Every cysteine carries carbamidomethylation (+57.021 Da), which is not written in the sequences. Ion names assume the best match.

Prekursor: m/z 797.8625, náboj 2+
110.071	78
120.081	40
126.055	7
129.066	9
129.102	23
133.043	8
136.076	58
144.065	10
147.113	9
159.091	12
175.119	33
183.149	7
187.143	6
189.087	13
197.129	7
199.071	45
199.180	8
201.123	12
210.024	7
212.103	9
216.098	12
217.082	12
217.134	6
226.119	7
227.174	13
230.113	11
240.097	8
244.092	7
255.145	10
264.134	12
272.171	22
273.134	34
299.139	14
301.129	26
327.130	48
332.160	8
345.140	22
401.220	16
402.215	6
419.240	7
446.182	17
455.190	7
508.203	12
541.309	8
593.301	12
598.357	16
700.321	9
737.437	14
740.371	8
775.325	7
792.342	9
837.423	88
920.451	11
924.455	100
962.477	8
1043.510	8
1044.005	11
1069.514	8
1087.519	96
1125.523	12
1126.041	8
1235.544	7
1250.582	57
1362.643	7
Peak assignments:
mz,ion
924.455,y8+
1087.519,y9+
837.423,y7+
136.076,imm Y
1250.582,y10+
327.130,b3-H2O+
199.071,b2-H2O+
120.081,imm F
175.119,y1+
345.140,b3+
272.171,y2+
189.087,a2+
508.203,b4+
217.082,b2+
593.301,y5+
230.113,internal TQ
255.145,y2-NH3+
212.103,internal TQ-H2O
332.160,internal SPF
1069.514,y9-H2O+
740.371,y6+
419.240,y3+
455.190,internal QYY
402.215,y3-NH3+
Candidate: DTQYYSPFSSFPR
Chance of being right: 0.99
Not ruled out: none
Mods: none
Molecular formula: C74H99N17O23
Calculated mass: 1593.7100 Da
Precursor error: +0.3 ppm
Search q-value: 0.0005
Cleavage: one end was not made by the enzyme

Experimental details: The sample originates from Ovis aries. The sample: strain: hair sheep. Proteolysis: trypsin. Run on Q Exactive Plus.